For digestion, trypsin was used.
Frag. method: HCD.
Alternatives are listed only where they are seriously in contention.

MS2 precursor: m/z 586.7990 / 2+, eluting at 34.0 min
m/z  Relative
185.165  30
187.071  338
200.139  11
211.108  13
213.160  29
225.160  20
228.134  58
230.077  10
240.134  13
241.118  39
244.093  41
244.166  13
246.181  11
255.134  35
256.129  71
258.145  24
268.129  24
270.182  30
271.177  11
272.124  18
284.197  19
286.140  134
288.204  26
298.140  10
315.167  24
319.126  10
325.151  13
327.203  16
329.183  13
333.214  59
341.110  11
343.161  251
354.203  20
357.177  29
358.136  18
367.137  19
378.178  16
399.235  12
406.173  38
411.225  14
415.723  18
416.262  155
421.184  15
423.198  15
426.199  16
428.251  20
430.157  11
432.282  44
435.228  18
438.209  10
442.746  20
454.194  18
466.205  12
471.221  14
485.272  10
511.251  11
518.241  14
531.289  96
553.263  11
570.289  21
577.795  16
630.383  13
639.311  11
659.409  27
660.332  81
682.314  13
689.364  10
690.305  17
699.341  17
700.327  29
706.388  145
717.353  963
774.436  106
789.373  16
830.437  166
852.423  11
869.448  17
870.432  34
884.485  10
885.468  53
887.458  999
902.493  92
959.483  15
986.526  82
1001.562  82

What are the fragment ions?
y2 +LR at 288.20, y3 +Q at 416.26, y4 +D at 531.29, y5 +E at 660.33, y6 +G at 717.35, y7 +I at 830.44, y7^2 at 415.72, y8 +G at 887.46, y9 +V at 986.53, b2 +DA at 187.07, b3 +V at 286.14, b4 +G at 343.16, y2-17 at 271.18, y3-17 at 399.24, y6-18 at 699.34, y6-17 at 700.33, y8-18 at 869.45, y8-17 at 870.43, y8-18^2 at 435.23, b3-18 at 268.13, b4-18 at 325.15, a3 at 258.15, a4 at 315.17, precursor-18^2 at 577.80, int. AVG at 228.13, int. DQ at 244.09, int. VGI at 270.18, int. VGIG at 327.20, int. DQL at 357.18, int. GEDQ at 430.16

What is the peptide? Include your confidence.
DAVGIGEDQLR (99%)

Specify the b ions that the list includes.
b2, b3 and b4.

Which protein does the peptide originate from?
fructose-bisphosphate aldolase (fbaA, Q8KDJ7), residues 247 to 257.

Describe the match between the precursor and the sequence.
The calculated m/z equals 586.7989; accordingly, the error equals +0.1 ppm.